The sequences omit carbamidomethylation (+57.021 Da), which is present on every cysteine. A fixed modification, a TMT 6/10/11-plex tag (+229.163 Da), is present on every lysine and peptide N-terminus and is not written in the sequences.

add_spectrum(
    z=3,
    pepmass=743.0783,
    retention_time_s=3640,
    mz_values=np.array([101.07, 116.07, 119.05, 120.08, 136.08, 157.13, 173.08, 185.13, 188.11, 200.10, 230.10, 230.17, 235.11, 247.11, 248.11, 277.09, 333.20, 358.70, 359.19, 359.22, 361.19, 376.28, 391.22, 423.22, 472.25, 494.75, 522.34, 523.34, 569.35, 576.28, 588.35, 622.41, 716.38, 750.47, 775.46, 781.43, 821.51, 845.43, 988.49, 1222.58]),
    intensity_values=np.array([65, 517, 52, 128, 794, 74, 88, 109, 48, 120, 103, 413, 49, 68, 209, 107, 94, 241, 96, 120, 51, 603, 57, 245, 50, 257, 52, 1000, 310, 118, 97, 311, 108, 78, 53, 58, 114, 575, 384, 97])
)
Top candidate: EPLM(+15.99)EE(+14.02)YAIAAQVFK - high
Mods: oxidation on M4 and methylation on E6
Calculated monoisotopic mass: 2226.2012 Da
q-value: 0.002
From protein: AMP deaminase 1 (Ampd1, Q3V1D3)
Residues: 657-671
Organism: Mus musculus
Order not fixed by the main ion series: P2-L3, Y7-A8, I9-A10
Identified fragments: {"immonium Q": 101.07, "immonium F": 120.08, "immonium Y": 136.08, "internal-AI-CO": 157.13, "internal-AI": 185.13, "internal-AQ": 200.10, "cleaved tag": 230.17, "internal-YA": 235.11, "internal-M(+15.99)E": 277.09, "b1": 359.22, "y1": 376.28, "y2": 523.34, "b3": 569.35, "y3": 622.41, "b4": 716.38, "y4": 750.47, "b5-CH4SO": 781.43, "y5": 821.51, "b5": 845.43, "b6": 988.49, "b8": 1222.58}

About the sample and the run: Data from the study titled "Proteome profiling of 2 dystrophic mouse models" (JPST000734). The sample originates from Mus musculus. Experimental condition: strain: C57BL/6 background; material: tibialis anterior muscle; health: mixed: healthy and Duchenne muscular dystrophy models; time: 16 weeks of age; multiplexed genotypes: wild type, mdx, mdx52 (3 mice each); fraction: IEF fraction 48. Proteins were subjected to digestion with trypsin. Data were collected with HCD fragmentation on Q Exactive.